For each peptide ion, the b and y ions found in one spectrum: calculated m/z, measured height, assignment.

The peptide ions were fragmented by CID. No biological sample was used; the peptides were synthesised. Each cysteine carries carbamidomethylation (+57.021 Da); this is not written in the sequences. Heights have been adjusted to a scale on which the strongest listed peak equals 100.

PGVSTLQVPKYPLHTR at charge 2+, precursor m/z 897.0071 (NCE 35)
* 254.1499(0.4) "b3"
* 276.1666(0.8) "y2"
* 341.1819(2.0) "b4"
* 413.2256(1.3) "y3"
* 442.2296(1.2) "b5"
* 504.2979(0.5) "b10^2+"
* 506.2903(0.3) "y8^2+"
* 526.3096(0.8) "y4"
* 555.3137(3.0) "b6"
* 623.3624(16.1) "y5"
* 634.3559(1.1) "b12^2+"
* 676.3959(0.9) "y11^2+"
* 683.3723(10.5) "b7"
* 726.9197(3.4) "y12^2+"
* 759.4274(0.8) "b14^2+"
* 770.4357(6.0) "y13^2+"
* 782.4407(22.8) "b8"
* 786.4257(8.4) "y6"
* 809.9512(1.6) "b15^2+"
* 819.9699(4.3) "y14^2+"
* 848.4807(2.9) "y15^2+"
* 879.4935(14.4) "b9"
* 914.5207(1.6) "y7"
* 1007.5884(2.0) "b10"
* 1011.5734(100.0) "y8"
* 1110.6418(19.0) "y9"
* 1170.6517(7.0) "b11"
* 1238.7004(15.2) "y10"
* 1267.7045(0.3) "b12"
* 1351.7844(4.8) "y11"
* 1380.7886(1.9) "b13"
* 1452.8322(2.2) "y12"
* 1517.8475(2.0) "b14"
* 1539.8641(0.6) "y13"
* 1618.8951(2.1) "b15"
* 1638.9326(0.1) "y14"
* 1695.9541(0.2) "y15"

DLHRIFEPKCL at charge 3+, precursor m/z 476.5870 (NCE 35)
* 229.1183(10.3) "b2"
* 259.1438(8.0) "y4^2+"
* 261.6428(8.9) "b4^2+"
* 292.1326(21.7) "y2"
* 318.1848(12.7) "b5^2+"
* 366.1772(8.6) "b3"
* 391.7190(17.5) "b6^2+"
* 420.2275(5.3) "y3"
* 453.7413(2.8) "y7^2+"
* 456.2403(76.8) "b7^2+"
* 504.7667(7.7) "b8^2+"
* 517.2803(53.7) "y4"
* 522.2783(13.2) "b4"
* 531.7919(24.1) "y8^2+"
* 568.8142(32.1) "b9^2+"
* 600.3214(100.0) "y9^2+"
* 635.3624(11.8) "b5"
* 646.3229(9.3) "y5"
* 648.8295(87.2) "b10^2+"
* 656.8633(1.3) "y10^2+"
* 782.4308(6.4) "b6"
* 793.3913(8.6) "y6"
* 906.4753(1.5) "y7"
* 911.4734(15.6) "b7"
* 1008.5261(0.5) "b8"
* 1062.5764(0.1) "y8"
* 1136.6211(0.4) "b9"

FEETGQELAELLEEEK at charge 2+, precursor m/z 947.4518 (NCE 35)
* 276.1554(2.8) "y2"
* 277.1183(4.7) "b2"
* 405.1980(12.6) "y3"
* 406.1609(12.8) "b3"
* 480.7478(0.4) "y8^2+"
* 507.2086(8.6) "b4"
* 534.2406(53.3) "y4"
* 537.2899(0.4) "y9^2+"
* 564.2300(4.5) "b5"
* 647.3246(55.8) "y5"
* 665.8405(1.0) "y11^2+"
* 692.2886(10.0) "b6"
* 694.3512(3.0) "y12^2+"
* 744.8751(2.5) "y13^2+"
* 760.4087(63.9) "y6"
* 809.3964(14.1) "y14^2+"
* 821.3312(17.0) "b7"
* 873.9176(2.1) "y15^2+"
* 889.4513(83.1) "y7"
* 934.4153(17.9) "b8"
* 960.4884(100.0) "y8"
* 1005.4524(23.3) "b9"
* 1073.5725(73.0) "y9"
* 1134.4950(22.4) "b10"
* 1202.6151(70.0) "y10"
* 1247.5790(25.2) "b11"
* 1330.6737(20.1) "y11"
* 1360.6631(30.7) "b12"
* 1387.6951(45.7) "y12"
* 1488.7428(36.6) "y13"
* 1489.7057(46.6) "b13"
* 1617.7854(10.8) "y14"
* 1618.7483(16.6) "b14"
* 1746.8280(0.2) "y15"
* 1747.7909(6.7) "b15"

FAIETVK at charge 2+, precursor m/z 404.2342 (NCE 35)
* 147.1128(1.6) "y1"
* 219.1128(42.1) "b2"
* 246.1812(0.7) "y2"
* 295.1814(3.0) "y5^2+"
* 330.7000(0.9) "y6^2+"
* 332.1969(3.7) "b3"
* 347.2289(3.1) "y3"
* 461.2395(1.1) "b4"
* 476.2715(15.0) "y4"
* 562.2871(0.4) "b5"
* 589.3555(100.0) "y5"
* 660.3926(14.1) "y6"
* 661.3555(4.0) "b6"

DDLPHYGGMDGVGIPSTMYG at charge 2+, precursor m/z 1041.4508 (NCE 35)
* 344.1452(0.1) "b3"
* 370.1431(0.6) "y3"
* 441.1980(0.1) "b4"
* 471.1908(0.9) "y4"
* 551.2189(0.4) "b10^2+"
* 558.2228(0.4) "y5"
* 578.2569(0.4) "b5"
* 579.7297(0.3) "b11^2+"
* 629.2639(0.3) "b12^2+"
* 655.2756(61.5) "y6"
* 657.7746(0.3) "b13^2+"
* 714.3167(1.0) "b14^2+"
* 741.3203(1.0) "b6"
* 762.8430(0.6) "b15^2+"
* 768.3597(1.9) "y7"
* 798.3417(0.8) "b7"
* 806.3590(0.1) "b16^2+"
* 821.3554(0.4) "y16^2+"
* 825.3811(4.9) "y8"
* 855.3632(0.8) "b8"
* 856.8829(3.7) "b17^2+"
* 869.8818(6.1) "y17^2+"
* 922.4031(14.1) "b18^2+"
* 924.4495(1.2) "y9"
* 926.4238(2.9) "y18^2+"
* 981.4710(4.0) "y10"
* 983.9373(1.8) "y19^2+"
* 986.4036(3.7) "b9"
* 1003.9348(21.5) "b19^2+"
* 1096.4979(0.9) "y11"
* 1101.4305(4.6) "b10"
* 1158.4520(1.4) "b11"
* 1227.5385(0.3) "y12"
* 1257.5205(17.4) "b12"
* 1284.5599(0.4) "y13"
* 1314.5419(2.6) "b13"
* 1341.5813(0.8) "y14"
* 1427.6260(100.0) "b14"
* 1504.6447(0.2) "y15"
* 1524.6787(0.5) "b15"
* 1611.7108(1.7) "b16"
* 1641.7036(0.2) "y16"
* 1712.7584(1.4) "b17"
* 1738.7563(0.2) "y17"
* 1843.7990(0.5) "b18"
* 1851.8405(0.1) "y18"

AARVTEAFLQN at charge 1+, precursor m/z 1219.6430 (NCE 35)
* 398.2510(1.6) "b4"
* 499.2987(4.0) "b5"
* 521.2719(0.5) "y4"
* 592.3090(1.2) "y5"
* 628.3413(49.6) "b6"
* 699.3784(5.6) "b7"
* 721.3515(0.7) "y6"
* 822.3992(0.5) "y7"
* 846.4468(11.5) "b8"
* 921.4677(0.5) "y8"
* 959.5309(20.4) "b9"
* 1077.5687(8.0) "y9"
* 1087.5895(100.0) "b10"
* 1148.6058(2.0) "y10"

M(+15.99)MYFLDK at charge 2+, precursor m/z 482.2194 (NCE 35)
* 147.1128(3.8) "y1"
* 262.1397(23.2) "y2"
* 279.0832(22.4) "b2"
* 343.1814(1.0) "y5^2+"
* 375.2238(19.5) "y3"
* 408.7017(0.7) "y6^2+"
* 442.1465(21.6) "b3"
* 522.2922(39.7) "y4"
* 589.2149(5.9) "b4"
* 685.3555(100.0) "y5"
* 702.2990(7.7) "b5"
* 816.3961(12.5) "y6"
* 817.3259(13.2) "b6"

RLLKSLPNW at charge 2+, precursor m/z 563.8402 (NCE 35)
* 205.0972(2.5) "y1"
* 256.1894(0.2) "b4^2+"
* 270.1924(1.7) "b2"
* 299.7054(0.1) "b5^2+"
* 319.1401(8.2) "y2"
* 356.2474(0.5) "b6^2+"
* 383.2765(11.8) "b3"
* 404.7738(3.8) "b7^2+"
* 416.1928(64.0) "y3"
* 429.2476(0.2) "y7^2+"
* 461.7953(16.4) "b8^2+"
* 511.3715(21.2) "b4"
* 529.2769(8.6) "y4"
* 598.4035(6.6) "b5"
* 616.3090(0.6) "y5"
* 711.4875(100.0) "b6"
* 744.4039(3.1) "y6"
* 808.5403(8.0) "b7"
* 857.4880(1.1) "y7"
* 922.5833(4.5) "b8"
* 970.5720(1.5) "y8"

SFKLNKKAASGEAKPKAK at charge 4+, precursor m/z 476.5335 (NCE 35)
* 147.1128(1.4) "y1"
* 182.1050(0.5) "b3^2+"
* 191.1357(0.3) "y5^3+"
* 214.8148(0.2) "y6^3+"
* 218.1499(2.5) "y2"
* 222.1525(2.1) "y4^2+"
* 235.1077(9.2) "b2"
* 240.1464(0.4) "b6^3+"
* 286.2000(2.3) "y5^2+"
* 305.8468(0.2) "y9^3+"
* 321.7185(37.6) "y6^2+"
* 329.5258(0.3) "y10^3+"
* 330.2028(0.3) "b9^3+"
* 346.2449(1.0) "y3"
* 353.2049(0.7) "y11^3+"
* 359.7159(3.9) "b6^2+"
* 363.2027(3.3) "b3"
* 378.2206(1.3) "b11^3+"
* 386.2398(1.2) "y7^2+"
* 395.9032(20.2) "y12^3+"
* 421.2348(5.4) "b12^3+"
* 423.7634(41.0) "b7^2+"
* 438.6015(4.9) "y13^3+"
* 443.2976(62.4) "y4"
* 458.2665(15.3) "y9^2+"
* 459.2820(18.3) "b8^2+"
* 476.2867(0.9) "b4"
* 476.6158(0.9) "y14^3+"
* 487.6122(6.5) "b14^3+"
* 493.7851(11.1) "y10^2+"
* 494.8005(5.4) "b9^2+"
* 514.3105(39.6) "y15^3+"
* 529.3036(31.5) "y11^2+"
* 538.3166(5.0) "b10^2+"
* 557.0089(100.0) "y16^3+"
* 562.6614(27.0) "b16^3+"
* 566.8273(5.4) "b11^2+"
* 571.3926(4.7) "y5"
* 586.3405(45.0) "b17^3+"
* 590.3297(7.2) "b5"
* 593.3511(29.0) "y12^2+"
* 606.0316(5.7) "y17^3+"
* 631.3486(86.3) "b12^2+"
* 642.4297(4.3) "y6"
* 666.8671(59.0) "b13^2+"
* 714.4201(1.0) "y14^2+"
* 718.4246(17.2) "b6"
* 730.9146(7.2) "b14^2+"
* 770.9621(4.2) "y15^2+"
* 771.4723(4.9) "y7"
* 779.4410(0.5) "b15^2+"
* 828.4938(1.4) "y8"
* 843.4885(0.3) "b16^2+"
* 846.5196(0.5) "b7"
* 908.5438(0.2) "y17^2+"
* 915.5258(0.6) "y9"
* 917.5567(0.9) "b8"
* 986.5629(0.4) "y10"
* 988.5938(0.7) "b9"
* 1057.6000(0.3) "y11"
* 1075.6259(0.2) "b10"
* 1332.7271(0.1) "b13"

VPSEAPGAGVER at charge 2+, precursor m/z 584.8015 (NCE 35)
* 175.1190(0.7) "y1"
* 197.1284(3.2) "b2"
* 284.1605(1.4) "b3"
* 304.1616(0.9) "y2"
* 343.1850(10.0) "y7^2+"
* 378.7036(3.1) "y8^2+"
* 403.2299(0.4) "y3"
* 413.2031(7.5) "b4"
* 443.2249(0.3) "y9^2+"
* 460.2514(4.8) "y4"
* 484.2402(24.5) "b5"
* 486.7409(1.3) "y10^2+"
* 531.2885(1.8) "y5"
* 535.2673(100.0) "y11^2+"
* 588.3100(1.1) "y6"
* 638.3144(0.6) "b7"
* 685.3628(94.4) "y7"
* 709.3515(1.5) "b8"
* 756.3999(24.3) "y8"
* 766.3730(0.4) "b9"
* 865.4414(1.1) "b10"
* 885.4424(7.2) "y9"
* 972.4745(26.3) "y10"
* 994.4840(1.9) "b11"
* 1069.5272(2.0) "y11"

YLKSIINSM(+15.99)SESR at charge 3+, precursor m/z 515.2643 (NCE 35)
* 175.1190(3.0) "y1"
* 196.1004(0.1) "y3^2+"
* 203.1284(0.3) "b3^2+"
* 239.6164(1.2) "y4^2+"
* 262.1510(23.7) "y2"
* 277.1547(26.2) "b2"
* 303.1865(0.8) "b5^2+"
* 313.1341(11.7) "y5^2+"
* 356.6501(49.0) "y6^2+"
* 359.7285(15.5) "b6^2+"
* 391.1936(15.6) "y3"
* 405.2496(30.2) "b3"
* 413.6716(55.3) "y7^2+"
* 416.7500(15.1) "b7^2+"
* 460.2660(19.3) "b8^2+"
* 470.2137(22.9) "y8^2+"
* 478.2256(81.5) "y4"
* 492.2816(5.0) "b4"
* 533.7837(18.9) "b9^2+"
* 570.2717(8.7) "y10^2+"
* 577.2997(8.2) "b10^2+"
* 605.3657(27.2) "b5"
* 625.2610(95.7) "y5"
* 634.3192(100.0) "y11^2+"
* 641.8210(12.6) "b11^2+"
* 685.3370(4.0) "b12^2+"
* 690.8612(6.0) "y12^2+"
* 712.2930(32.1) "y6"
* 718.4498(47.3) "b6"
* 826.3359(20.2) "y7"
* 832.4927(26.8) "b7"
* 919.5247(3.9) "b8"
* 939.4200(1.4) "y8"
* 1052.5040(0.1) "y9"
* 1066.5602(0.5) "b9"
* 1139.5361(0.1) "y10"

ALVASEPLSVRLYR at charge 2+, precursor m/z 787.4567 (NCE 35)
* 284.1969(8.7) "b3"
* 338.1823(4.8) "y2"
* 355.2340(4.9) "b4"
* 442.2660(2.4) "b5"
* 451.2664(13.6) "y3"
* 453.7796(1.2) "y7^2+"
* 502.3060(100.0) "y8^2+"
* 562.3271(0.5) "b11^2+"
* 566.8273(7.4) "y9^2+"
* 571.3086(3.1) "b6"
* 607.3674(3.8) "y4"
* 610.3433(9.4) "y10^2+"
* 618.8691(0.3) "b12^2+"
* 645.8619(19.6) "y11^2+"
* 695.3961(25.1) "y12^2+"
* 700.4008(0.7) "b13^2+"
* 706.4359(3.9) "y5"
* 751.9381(5.2) "y13^2+"
* 781.4454(0.2) "b8"
* 793.4679(2.2) "y6"
* 868.4775(0.6) "b9"
* 906.5519(1.9) "y7"
* 967.5459(0.9) "b10"
* 1003.6047(41.2) "y8"
* 1123.6470(9.5) "b11"
* 1132.6473(3.2) "y9"
* 1219.6793(8.1) "y10"
* 1236.7311(4.6) "b12"
* 1290.7164(5.5) "y11"
* 1389.7849(1.3) "y12"
* 1399.7944(29.1) "b13"

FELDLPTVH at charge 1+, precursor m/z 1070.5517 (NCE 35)
* 356.1928(1.8) "y3"
* 390.2024(7.9) "b3"
* 453.2456(100.0) "y4"
* 505.2293(11.6) "b4"
* 566.3297(85.0) "y5"
* 618.3134(14.2) "b5"
* 681.3566(10.9) "y6"
* 715.3661(2.6) "b6"
* 794.4407(34.5) "y7"
* 816.4138(6.1) "b7"
* 915.4822(85.6) "b8"
* 923.4833(1.3) "y8"